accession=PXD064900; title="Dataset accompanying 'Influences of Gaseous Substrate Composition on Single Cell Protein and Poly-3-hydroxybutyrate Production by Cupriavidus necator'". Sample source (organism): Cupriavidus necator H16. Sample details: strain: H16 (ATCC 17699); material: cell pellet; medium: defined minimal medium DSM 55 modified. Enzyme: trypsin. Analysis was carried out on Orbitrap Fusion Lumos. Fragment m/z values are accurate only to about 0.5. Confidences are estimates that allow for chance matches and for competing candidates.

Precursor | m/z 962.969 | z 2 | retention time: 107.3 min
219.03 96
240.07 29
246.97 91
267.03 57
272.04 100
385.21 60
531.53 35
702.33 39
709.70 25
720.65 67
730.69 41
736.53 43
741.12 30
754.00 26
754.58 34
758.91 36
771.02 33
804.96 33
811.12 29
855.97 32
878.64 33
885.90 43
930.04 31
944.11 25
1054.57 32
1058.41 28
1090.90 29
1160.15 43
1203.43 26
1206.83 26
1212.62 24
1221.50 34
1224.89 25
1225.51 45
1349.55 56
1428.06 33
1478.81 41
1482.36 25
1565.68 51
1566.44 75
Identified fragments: 272.04: y2; 385.21: y3; 1058.41: y9; 1221.50: y10; 1349.55: y11; 1478.81: y12; 1565.68: y13; 246.97: b2; 1225.51: b10; 1203.43: y10-H2O; 219.03: a2
Assignment: FVISEQYDNEDTVIPR
Posterior probability: 99%
Alternative assignments: none found
Modifications: none
Calculated mass: 1923.9214 Da
Intensity explained: 38%
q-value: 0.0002
Taxon: Cupriavidus necator
Observed mass: 1923.923 Da